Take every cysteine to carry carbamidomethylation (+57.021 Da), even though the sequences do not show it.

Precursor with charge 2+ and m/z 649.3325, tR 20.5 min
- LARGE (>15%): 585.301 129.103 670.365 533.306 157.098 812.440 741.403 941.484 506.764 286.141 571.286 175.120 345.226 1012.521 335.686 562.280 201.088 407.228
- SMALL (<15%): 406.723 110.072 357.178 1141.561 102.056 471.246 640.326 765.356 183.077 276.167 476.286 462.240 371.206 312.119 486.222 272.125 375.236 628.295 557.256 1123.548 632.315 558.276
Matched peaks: 102.056: E immonium, 110.072: H immonium, 129.103: a1, 157.098: b1, 175.120: y1, 183.077: internal-EA-H2O, 201.088: internal-EA, 272.125: internal-AEA, 276.167: y2, 286.141: b2, 335.686: y6++, 357.178: b3, 371.206: y7++, 375.236: y3, 406.723: y8++, 462.240: y9-H2O++, 471.246: y9++, 476.286: y4, 486.222: b4, 506.764: y10++, 533.306: y5, 557.256: b5, 562.280: b11++, 571.286: y11++, 628.295: b6, 640.326: prec-H2O++, 670.365: y6, 741.403: y7, 765.356: b7, 812.440: y8, 941.484: y9, 1012.521: y10, 1123.548: b11, 1141.561: y11
Potential peptides:
  [Carbamyl]-IEAEAAHGTVTR [confident]
Calculated monoisotopic mass: 1296.6422 Da; Bonds covered: 11 of 11; Protein: Isocitrate dehydrogenase [NADP], mitochondrial (IDH2, P48735); Position in protein: 342-353; Taxon: Homo sapiens; Residues whose order the peaks leave open: none

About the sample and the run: The sample is from Homo sapiens. Conditions of this sample: method: Q Exactive, LC-MS/MS. The data were collected using HCD fragmentation.